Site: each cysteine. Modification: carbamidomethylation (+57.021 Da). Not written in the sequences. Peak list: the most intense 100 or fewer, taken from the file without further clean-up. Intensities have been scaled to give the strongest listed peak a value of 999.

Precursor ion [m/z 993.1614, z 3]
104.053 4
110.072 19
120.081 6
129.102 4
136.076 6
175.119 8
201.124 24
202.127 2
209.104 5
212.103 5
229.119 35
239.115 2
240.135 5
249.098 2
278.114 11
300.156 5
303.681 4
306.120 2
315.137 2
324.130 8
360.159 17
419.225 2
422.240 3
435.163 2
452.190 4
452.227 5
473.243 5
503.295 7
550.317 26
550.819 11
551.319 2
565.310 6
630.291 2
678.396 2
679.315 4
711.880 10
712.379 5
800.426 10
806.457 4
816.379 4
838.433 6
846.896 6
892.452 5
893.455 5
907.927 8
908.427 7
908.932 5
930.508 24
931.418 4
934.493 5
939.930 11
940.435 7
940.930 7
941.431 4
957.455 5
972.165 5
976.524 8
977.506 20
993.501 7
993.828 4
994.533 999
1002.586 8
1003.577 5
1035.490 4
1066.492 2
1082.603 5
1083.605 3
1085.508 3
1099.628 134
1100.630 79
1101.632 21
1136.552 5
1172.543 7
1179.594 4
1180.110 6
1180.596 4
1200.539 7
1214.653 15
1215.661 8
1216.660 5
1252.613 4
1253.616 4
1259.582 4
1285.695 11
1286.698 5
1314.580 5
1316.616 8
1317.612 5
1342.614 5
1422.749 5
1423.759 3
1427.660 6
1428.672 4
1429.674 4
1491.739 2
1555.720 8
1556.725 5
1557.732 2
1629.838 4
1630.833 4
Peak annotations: 1099.628 y9+, 1100.630 y9+ iso1, 229.119 b2+, 550.317 y9++, 201.124 a2+, 1101.632 y9+ iso2, 110.072 imm(H), 360.159 b3+, 1214.653 y10+, 939.930 b16++, 278.114 YN internal, 1285.695 y11+, 550.819 y9++ iso1, 711.880 y12++, 324.130 HAD internal, 1215.661 y10+ iso1, 175.119 y1+, 1555.720 b13+, 940.930 b16++ iso2, 1172.543 a10+, 1200.539 b10+, 940.435 b16++ iso1, 1427.660 b12+, 136.076 imm(Y), 846.896 b14++, 565.310 y4+, 1082.603 y9-NH3+, 452.227 y3+, 957.455 b8+, 893.455 b8-CH4SO+, 1422.749 y12+, 1286.698 y11+ iso1, 1314.580 b11+, 473.243 b4+, 1556.725 b13+ iso1, 1216.660 y10+ iso2, 209.104 HA internal, 712.379 y12++ iso1, 1179.594 y20++, 1428.672 b12+ iso1, 941.431 b16++ iso3, 806.457 y6+, 452.190 QHAD internal, 104.053 imm(M), 1429.674 b12+ iso2, 931.418 b16-NH3++, 1083.605 y9-NH3+ iso1, 422.240 PPVQ internal, 1085.508 b9+, 1423.759 y12+ iso1, 551.319 y9++ iso2, 1557.732 b13+ iso2, 202.127 a2+ iso1, 678.396 y5+
Best hit: DLMLM[+15.9949]SHLQDNIQHADPPVQILYNR, 99%
Modifications: oxidation on M5 | Calculated monoisotopic mass: 2976.4586 Da | Explained intensity: 33% | Bonds covered: 18 of 24 | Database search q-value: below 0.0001 | Measured neutral mass: 2976.462 Da

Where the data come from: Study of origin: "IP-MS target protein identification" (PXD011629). Sample conditions: material: SDS-PAGE gel band of immunoprecipitate; treatment: immunoprecipitation with monoclonal antibody; extract: antibody pull-down, in-gel digest. Cleaved with trypsin. How were the ions fragmented? By HCD.